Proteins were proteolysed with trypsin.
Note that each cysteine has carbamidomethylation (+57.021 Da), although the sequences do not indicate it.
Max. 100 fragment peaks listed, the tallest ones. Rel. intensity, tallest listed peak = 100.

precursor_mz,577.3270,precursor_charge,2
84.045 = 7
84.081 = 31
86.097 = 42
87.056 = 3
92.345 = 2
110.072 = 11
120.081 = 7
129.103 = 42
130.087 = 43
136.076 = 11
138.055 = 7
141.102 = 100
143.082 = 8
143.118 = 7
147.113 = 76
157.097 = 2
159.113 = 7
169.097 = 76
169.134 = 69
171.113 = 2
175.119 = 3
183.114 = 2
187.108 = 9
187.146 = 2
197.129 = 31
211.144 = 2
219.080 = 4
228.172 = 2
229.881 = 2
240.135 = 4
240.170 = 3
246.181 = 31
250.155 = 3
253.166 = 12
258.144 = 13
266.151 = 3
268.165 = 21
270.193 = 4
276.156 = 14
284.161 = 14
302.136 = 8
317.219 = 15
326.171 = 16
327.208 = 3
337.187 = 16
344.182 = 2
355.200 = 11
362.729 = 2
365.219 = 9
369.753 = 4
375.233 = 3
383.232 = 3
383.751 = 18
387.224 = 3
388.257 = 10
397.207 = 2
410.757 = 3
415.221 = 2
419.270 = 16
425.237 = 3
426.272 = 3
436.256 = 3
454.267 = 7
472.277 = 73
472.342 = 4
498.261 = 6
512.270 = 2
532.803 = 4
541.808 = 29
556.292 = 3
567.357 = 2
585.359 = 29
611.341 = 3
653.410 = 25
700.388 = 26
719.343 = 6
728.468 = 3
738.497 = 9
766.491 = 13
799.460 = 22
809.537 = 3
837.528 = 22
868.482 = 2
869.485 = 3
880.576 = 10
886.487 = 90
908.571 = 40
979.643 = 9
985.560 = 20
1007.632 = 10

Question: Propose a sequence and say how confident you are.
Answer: APVSVDLPVEK
Estimated probability: 0.99

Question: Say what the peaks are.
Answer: a2 = 141.102 | y8 = 886.487 | b2 = 169.097 | y1 = 147.113 | y4 = 472.277 | internal-PV-CO = 169.134 | y1-NH3 = 130.087 | y1-H2O = 129.103 | L/I immonium = 86.097 | internal-PV = 197.129 | K-NH3 immonium = 84.081 | y5 = 585.359 | y10^2 = 541.808 | y6 = 700.388 | y7 = 799.460 | b3 = 268.165 | y9 = 985.560 | internal-DLP = 326.171 | b4-H2O = 337.187 | internal-PVS = 284.161 | y2 = 276.156 | y2-H2O = 258.144 | b4 = 355.200 | internal-VS = 187.108 | internal-SVD = 302.136 | E-H2O immonium = 84.045 | b5 = 454.267 | internal-VS-CO = 159.113 | y10-H2O^2 = 532.803 | b5-H2O = 436.256 | b3-H2O = 250.155 | internal-PVS-H2O = 266.151 | internal-PVSVDL = 611.341 | a5 = 426.272 | internal-PVSV = 383.232 | internal-VDLP = 425.237 | y8-H2O iso1 = 869.485 | a3 = 240.170 | internal-SVDL = 415.221 | y8-H2O = 868.482 | y5-H2O = 567.357 | internal-LP = 211.144
Another precursor seems to contribute: LRGVLNIAAVK (2+), giving y2 = 246.181 | b2 = 270.193 | y3 = 317.219 | y4 = 388.257 | b6 = 653.410 | y7 = 728.468 | b7 = 766.491 | b8 = 837.528 | b9 = 908.571 | b10 = 1007.632